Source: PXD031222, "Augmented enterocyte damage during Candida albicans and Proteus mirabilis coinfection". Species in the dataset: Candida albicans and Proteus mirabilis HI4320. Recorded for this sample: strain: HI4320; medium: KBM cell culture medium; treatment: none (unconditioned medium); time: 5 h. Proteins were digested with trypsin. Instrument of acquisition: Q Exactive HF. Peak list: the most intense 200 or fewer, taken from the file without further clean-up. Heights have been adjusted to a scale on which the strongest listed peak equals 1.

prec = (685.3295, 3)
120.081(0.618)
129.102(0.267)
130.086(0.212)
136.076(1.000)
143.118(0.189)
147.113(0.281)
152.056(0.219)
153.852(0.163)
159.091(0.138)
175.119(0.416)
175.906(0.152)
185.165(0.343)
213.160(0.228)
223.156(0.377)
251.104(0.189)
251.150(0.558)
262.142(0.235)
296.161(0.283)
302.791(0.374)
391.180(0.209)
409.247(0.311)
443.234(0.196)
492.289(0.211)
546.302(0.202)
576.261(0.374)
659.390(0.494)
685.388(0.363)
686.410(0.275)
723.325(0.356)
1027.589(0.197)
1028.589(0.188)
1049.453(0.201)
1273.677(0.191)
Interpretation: HLPPTLM(+15.99)AQYYFGGAEDK
Match confidence: secure
Precursor mass error: +2.5 ppm
Explained intensity: 60%
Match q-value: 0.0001
From protein: Outer membrane protein W (ompW, B4EWI0)
Protein positions: 97-114
Neutral mass: 2052.967 Da
Peak annotations:
immonium F 120.081
y1-H2O 129.102
y1-NH3 130.086
immonium Y 136.076
y1 147.113
a2 223.156
b2 251.150
y2 262.142
internal PPT 296.161
y3 391.180
internal LPPT 409.247
b5 546.302
y6 576.261
b6 659.390
y7 723.325
y9 1049.453